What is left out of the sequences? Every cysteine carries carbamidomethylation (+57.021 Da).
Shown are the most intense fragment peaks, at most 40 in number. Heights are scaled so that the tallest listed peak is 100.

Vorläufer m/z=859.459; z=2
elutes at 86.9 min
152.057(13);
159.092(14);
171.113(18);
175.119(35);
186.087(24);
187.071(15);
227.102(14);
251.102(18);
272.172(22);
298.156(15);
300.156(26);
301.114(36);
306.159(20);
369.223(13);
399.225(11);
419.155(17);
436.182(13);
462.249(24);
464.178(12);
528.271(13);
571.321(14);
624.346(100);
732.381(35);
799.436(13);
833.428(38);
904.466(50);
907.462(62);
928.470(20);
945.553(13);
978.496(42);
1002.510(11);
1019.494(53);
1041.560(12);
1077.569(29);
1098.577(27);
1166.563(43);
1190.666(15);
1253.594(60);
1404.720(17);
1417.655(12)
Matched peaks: b2 at 171.113; y1 at 175.119; y2 at 272.172; b3 at 300.156; y3 at 369.223; b4 at 399.225; b5 at 528.271; y6 at 624.346; y9 at 907.462; y10 at 978.496; y11 at 1077.569
Hits:
- GLEVEIVAPADPSAPPR, probability 0.99
Taxon: Ruegeria pomeroyi
Precursor neutral mass: 1716.903 Da
Stretches of unproven order: G1-L2, P9-D11, P12-A14
Further peaks fit a co-eluting peptide: GGADYSFDATGNVGVMR, charge 2, m/z 858.88; its peaks: b3 at 186.087; b4 at 301.114; y2 at 306.159; y4 at 462.249; b5 at 464.178; y7 at 732.381; y8 at 833.428; y9 at 904.466; y10 at 1019.494; y11 at 1166.563; y12 at 1253.594

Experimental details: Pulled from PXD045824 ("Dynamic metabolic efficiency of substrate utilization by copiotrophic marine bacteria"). The study covers Alteromonas macleodii and Ruegeria pomeroyi DSS-3. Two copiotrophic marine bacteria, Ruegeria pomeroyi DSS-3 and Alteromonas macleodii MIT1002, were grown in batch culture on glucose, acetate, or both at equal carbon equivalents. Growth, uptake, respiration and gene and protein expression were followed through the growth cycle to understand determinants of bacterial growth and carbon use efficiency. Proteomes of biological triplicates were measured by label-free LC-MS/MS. Sample conditions: strain: DSS-3; material: cells; medium: glucose + acetate. Enzymatic digestion was performed using trypsin. Acquisition was done on Orbitrap Fusion.